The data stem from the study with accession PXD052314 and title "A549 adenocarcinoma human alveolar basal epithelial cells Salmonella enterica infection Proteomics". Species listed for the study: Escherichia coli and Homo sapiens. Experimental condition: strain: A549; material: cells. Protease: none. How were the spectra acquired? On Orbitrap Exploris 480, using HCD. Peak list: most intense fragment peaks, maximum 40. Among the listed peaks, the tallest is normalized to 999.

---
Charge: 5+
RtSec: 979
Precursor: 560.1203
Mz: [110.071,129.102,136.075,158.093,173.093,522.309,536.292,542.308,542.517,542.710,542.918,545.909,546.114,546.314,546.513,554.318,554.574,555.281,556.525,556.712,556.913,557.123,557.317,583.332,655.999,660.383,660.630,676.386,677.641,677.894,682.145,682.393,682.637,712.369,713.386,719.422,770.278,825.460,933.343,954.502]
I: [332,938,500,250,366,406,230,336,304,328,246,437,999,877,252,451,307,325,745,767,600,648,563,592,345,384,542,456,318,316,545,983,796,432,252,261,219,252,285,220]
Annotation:
mz,ion
556.712,precursor-NH3^5
556.525,precursor-H2O^5
556.913,precursor-NH3^5 isotope
583.332,y5+
136.075,immonium Y
676.386,y16+++
712.369,y6+
110.071,immonium H
825.460,y7+
536.292,int(LEHR)
954.502,y8+
Assignment: ASQRQAKIQRYKQKKELEHRLSA (confidence 60%); else something else (confidence 40%)